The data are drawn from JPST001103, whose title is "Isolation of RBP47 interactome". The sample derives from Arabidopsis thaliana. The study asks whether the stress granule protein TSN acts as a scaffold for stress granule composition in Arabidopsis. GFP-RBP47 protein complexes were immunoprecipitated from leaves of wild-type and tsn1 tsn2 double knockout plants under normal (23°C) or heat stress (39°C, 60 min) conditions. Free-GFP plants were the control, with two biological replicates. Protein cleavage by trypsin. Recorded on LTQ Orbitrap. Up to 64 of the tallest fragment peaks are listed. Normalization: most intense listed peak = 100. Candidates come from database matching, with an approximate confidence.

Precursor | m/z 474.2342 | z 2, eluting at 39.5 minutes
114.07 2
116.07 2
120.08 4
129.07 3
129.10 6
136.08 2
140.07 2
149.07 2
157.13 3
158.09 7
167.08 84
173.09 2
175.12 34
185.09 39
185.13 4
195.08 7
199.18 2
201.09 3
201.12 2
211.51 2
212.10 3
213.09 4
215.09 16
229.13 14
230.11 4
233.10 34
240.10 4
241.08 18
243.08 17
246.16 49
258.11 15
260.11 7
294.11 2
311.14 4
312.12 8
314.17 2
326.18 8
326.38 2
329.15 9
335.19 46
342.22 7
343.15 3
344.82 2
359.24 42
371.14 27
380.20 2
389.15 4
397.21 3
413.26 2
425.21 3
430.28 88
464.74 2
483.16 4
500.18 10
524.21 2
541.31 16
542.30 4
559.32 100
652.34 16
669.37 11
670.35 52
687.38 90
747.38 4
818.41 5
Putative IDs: {"EMQEALAR": 0.99}
Modified residues: none
Chemical formula: C38H66N12O14S
Calculated mass: 946.4542 Da
Error: -0.4 ppm
Backbone bonds with an ion: 6 of 7
Measured neutral mass: 946.454 Da
What each peak is: 157.13 -> int AL-CO, 158.09 -> y1-NH3+, 173.09 -> int EA-CO, 175.12 -> y1+, 185.13 -> int AL, 201.09 -> int EA, 229.13 -> y2-NH3+, 230.11 -> int QE-CO, 233.10 -> a2+, 240.10 -> int QE-H2O, 243.08 -> b2-H2O+, 246.16 -> y2+, 258.11 -> int QE, 260.11 -> int MQ, 311.14 -> int QEA-H2O, 314.17 -> int EAL, 329.15 -> int QEA, 335.19 -> y6-H2O++, 342.22 -> y3-NH3+, 359.24 -> y3+, 371.14 -> b3-H2O+, 389.15 -> b3+, 430.28 -> y4+, 500.18 -> b4-H2O+, 541.31 -> y5-H2O+, 559.32 -> y5+, 669.37 -> y6-H2O+, 670.35 -> y6-NH3+, 687.38 -> y6+